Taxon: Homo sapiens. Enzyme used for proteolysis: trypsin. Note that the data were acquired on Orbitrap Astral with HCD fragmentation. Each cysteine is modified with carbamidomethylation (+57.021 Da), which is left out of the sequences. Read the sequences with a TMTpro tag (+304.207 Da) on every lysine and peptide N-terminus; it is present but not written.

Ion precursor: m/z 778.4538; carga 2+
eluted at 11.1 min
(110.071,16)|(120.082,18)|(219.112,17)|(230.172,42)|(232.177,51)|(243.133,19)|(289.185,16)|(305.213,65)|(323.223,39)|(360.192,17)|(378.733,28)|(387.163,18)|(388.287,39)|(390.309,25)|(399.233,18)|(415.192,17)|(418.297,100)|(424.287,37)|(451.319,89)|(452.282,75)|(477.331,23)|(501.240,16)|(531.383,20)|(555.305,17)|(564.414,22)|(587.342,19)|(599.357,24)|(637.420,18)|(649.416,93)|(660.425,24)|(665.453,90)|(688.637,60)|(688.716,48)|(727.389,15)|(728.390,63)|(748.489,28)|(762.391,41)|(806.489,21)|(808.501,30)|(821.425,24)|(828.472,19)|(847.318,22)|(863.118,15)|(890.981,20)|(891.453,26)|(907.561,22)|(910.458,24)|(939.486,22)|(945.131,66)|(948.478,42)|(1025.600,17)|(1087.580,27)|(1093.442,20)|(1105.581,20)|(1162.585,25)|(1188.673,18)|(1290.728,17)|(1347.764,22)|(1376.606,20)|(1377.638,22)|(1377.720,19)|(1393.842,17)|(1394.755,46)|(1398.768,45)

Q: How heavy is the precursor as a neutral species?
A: M = (m/z − 1.00728) × 2 = 1554.893 Da.

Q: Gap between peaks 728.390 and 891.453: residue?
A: Gap of 163.063 observed, consistent with residue mass 163.063 for tyrosine (Y).

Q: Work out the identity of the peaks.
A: 451.319 y1 +K, 564.414 y2 +L, 665.453 y3 +T, 452.282 b1 +F, 599.357 b2 +F, 728.390 b3 +E, 891.453 b4 +Y, 1105.581 b6 +TL, 1087.580 b6-H2O, 424.287 a1, 120.082 imm F, 305.213 whole tag

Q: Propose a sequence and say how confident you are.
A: FFEYTLK
Assignment confidence: 0.98

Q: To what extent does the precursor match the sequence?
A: Error -0.8 ppm vs. calculated m/z 778.4544.

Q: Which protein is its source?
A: Sodium/hydrogen exchanger 7 (SLC9A7, Q96T83), residues 150 to 156.

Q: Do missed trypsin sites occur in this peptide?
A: No, none.